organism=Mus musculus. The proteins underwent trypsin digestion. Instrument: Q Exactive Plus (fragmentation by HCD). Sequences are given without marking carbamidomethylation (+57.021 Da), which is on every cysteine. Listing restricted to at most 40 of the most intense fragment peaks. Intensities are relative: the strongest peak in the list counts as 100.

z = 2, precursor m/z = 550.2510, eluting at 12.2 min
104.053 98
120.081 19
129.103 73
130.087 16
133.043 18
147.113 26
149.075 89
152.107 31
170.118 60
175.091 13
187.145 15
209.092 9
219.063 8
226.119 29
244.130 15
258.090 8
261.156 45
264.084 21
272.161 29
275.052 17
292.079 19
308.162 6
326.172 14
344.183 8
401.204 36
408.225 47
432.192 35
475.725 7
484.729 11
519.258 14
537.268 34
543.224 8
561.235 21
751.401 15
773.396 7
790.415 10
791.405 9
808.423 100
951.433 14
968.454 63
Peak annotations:
| m/z | ion |
|---|---|
| 104.053 | imm(M) |
| 120.081 | imm(F) |
| 129.103 | y1-18 |
| 130.087 | y1-17 |
| 133.043 | imm(C(cam)) |
| 147.113 | y1 |
| 244.130 | y2-17 |
| 261.156 | y2 |
| 264.084 | a2 |
| 272.161 | internal-GK[hydroxyisobutyryl] |
| 292.079 | b2 |
| 326.172 | internal-K[hydroxyisobutyryl]E-18 |
| 344.183 | internal-K[hydroxyisobutyryl]E |
| 401.204 | internal-GK[hydroxyisobutyryl]E |
| 408.225 | y3 |
| 432.192 | internal-CGK[hydroxyisobutyryl] |
| 475.725 | y7-18^2+ |
| 484.729 | y7^2+ |
| 519.258 | y4-18 |
| 537.268 | y4 |
| 561.235 | internal-CGK[hydroxyisobutyryl]E |
| 751.401 | y5 |
| 790.415 | y6-18 |
| 808.423 | y6 |
| 951.433 | y7-17 |
| 968.454 | y7 |
Peptide: MCGK[hydroxyisobutyryl]EFNK
Conf.: fairly high, 90%
Not ruled out: n/a
Modifications: hydroxyisobutyrylation on K4 | Chemical formula: C46H74N12O15S2 | Matched intensity: 73% | Cleavages seen: 7 of 7 | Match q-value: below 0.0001 | Source protein: Calbindin (Calb1, P12658) | Order not shown by the fragments: none